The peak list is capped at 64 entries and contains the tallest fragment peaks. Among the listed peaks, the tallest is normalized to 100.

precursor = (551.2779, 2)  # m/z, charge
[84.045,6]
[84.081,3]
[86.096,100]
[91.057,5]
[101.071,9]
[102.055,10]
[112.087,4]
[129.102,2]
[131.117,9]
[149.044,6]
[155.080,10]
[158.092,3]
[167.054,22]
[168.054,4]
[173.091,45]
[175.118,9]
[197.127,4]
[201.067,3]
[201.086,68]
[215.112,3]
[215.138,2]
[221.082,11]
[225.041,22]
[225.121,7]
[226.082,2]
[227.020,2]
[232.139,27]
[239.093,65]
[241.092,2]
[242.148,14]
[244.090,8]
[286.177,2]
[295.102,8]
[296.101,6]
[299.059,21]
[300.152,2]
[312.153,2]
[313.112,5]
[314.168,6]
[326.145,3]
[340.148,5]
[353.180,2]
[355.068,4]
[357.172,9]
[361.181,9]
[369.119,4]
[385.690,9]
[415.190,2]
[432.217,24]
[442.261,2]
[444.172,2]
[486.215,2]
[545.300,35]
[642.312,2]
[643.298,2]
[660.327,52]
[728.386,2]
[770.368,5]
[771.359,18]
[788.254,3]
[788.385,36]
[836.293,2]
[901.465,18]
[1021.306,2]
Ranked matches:
- AEIQDIAEGR [very high]
Mass error: -4.5 ppm
Intensity explained: 68%
Bond coverage: 8 of 9
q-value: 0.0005
Species: Nitrospira moscoviensis
Neutral mass: 1100.541 Da
Order not shown by the fragments: A1-E2
Marked peaks:
imm(E-H2O) 84.045
imm(L/I) 86.096
imm(Q) 101.071
imm(E) 102.055
imm(R-NH3) 112.087
y1-NH3 158.092
a2 173.091
y1 175.118
b2 201.086
y2-NH3 215.112
y2 232.139
IQ internal 242.148
QD internal 244.090
a3 286.177
DIA internal 300.152
b3 314.168
IQD internal 357.172
y3 361.181
y7-H2O(2+) 385.690
y4-NH3 415.190
y4 432.217
EIQD internal 486.215
y5 545.300
y6-H2O 642.312
y6-NH3 643.298
y6 660.327
y7-H2O 770.368
y7-NH3 771.359
y7 788.385
y8 901.465

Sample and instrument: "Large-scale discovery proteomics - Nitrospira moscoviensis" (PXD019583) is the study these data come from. The sample originates from Nitrospira moscoviensis. Experimental condition: run type: fraction series; strain: M-1; genome: NZ_CP011801.1; material: cells; medium: NOB mineral salts medium with nitrite; setting: membrane bioreactor, steady state; extract: soluble protein fraction, high pH reversed-phase fractionated; fraction: high pH fraction 1. Peptides were generated by digestion with trypsin. Instrument used: Q Exactive.